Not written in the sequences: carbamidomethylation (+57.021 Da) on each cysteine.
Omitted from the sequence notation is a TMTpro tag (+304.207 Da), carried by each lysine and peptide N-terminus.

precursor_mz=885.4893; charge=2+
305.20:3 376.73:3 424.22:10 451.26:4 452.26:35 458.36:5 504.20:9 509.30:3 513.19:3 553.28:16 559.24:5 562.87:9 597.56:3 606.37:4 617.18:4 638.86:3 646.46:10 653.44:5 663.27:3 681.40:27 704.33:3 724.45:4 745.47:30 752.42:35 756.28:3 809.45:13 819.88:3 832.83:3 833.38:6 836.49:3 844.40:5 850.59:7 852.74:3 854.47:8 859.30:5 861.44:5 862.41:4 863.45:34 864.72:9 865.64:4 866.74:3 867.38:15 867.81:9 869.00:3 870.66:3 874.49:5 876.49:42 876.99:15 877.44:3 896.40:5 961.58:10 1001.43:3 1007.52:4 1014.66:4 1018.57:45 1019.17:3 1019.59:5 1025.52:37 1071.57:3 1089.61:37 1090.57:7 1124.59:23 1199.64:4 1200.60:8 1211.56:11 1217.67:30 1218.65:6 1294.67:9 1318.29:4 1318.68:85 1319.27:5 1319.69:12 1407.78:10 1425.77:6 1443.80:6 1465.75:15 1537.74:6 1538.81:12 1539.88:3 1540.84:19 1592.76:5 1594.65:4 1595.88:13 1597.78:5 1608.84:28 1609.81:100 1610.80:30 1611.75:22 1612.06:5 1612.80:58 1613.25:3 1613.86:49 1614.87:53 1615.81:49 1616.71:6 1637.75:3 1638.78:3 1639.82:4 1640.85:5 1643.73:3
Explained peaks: 458.36 -> y4, 559.24 -> y5 +T, 646.46 -> y6 +S, 745.47 -> y7 +V, 874.49 -> y8 +E, 961.58 -> y9 +S, 1018.57 -> y10 +G, 1089.61 -> y11 +A, 1217.67 -> y12 +Q, 1318.68 -> y13 +T, 452.26 -> b1 +F, 553.28 -> b2 +T, 681.40 -> b3 +Q, 752.42 -> b4 +A, 809.45 -> b5 +G, 896.40 -> b6 +S, 1025.52 -> b7 +E, 1124.59 -> b8 +V, 1211.56 -> b9 +S, 1425.77 -> b11 +TL, 1538.81 -> b12 +L, 1595.88 -> b13 +G, 1001.43 -> y10-NH3, 1071.57 -> y11-H2O, 1199.64 -> y12-H2O, 1200.60 -> y12-NH3, 1007.52 -> b7-H2O, 1294.67 -> b10-H2O, 1407.78 -> b11-H2O, 424.22 -> a1, 653.44 -> a3, 724.45 -> a4, 876.49 -> prec-H2O²⁺, 1090.57 -> y11 iso1, 1218.65 -> y12 iso1, 1539.88 -> b12 iso1
Sequence: FTQAGSEVSTLLGR (99%)
Modified residues: only the fixed ones
Theoretical neutral mass: 1768.9644 Da
Source protein: ATP synthase subunit beta (atpD, A0ABY3WJ22)
Location: 265-278
Order not fixed by the main ion series: none

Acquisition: Source species: Streptomyces formicae. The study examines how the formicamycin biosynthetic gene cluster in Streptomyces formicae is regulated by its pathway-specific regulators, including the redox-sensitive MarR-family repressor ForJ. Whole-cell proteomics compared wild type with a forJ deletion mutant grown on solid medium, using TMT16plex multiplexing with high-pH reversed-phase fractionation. Experimental condition: material: whole-cell biomass; medium: SFM agar; time: 5 days growth. Proteins were cut into peptides with trypsin. These are CID spectra acquired on Orbitrap Eclipse. Fragment masses are of low resolution, good to about 0.5 m/z.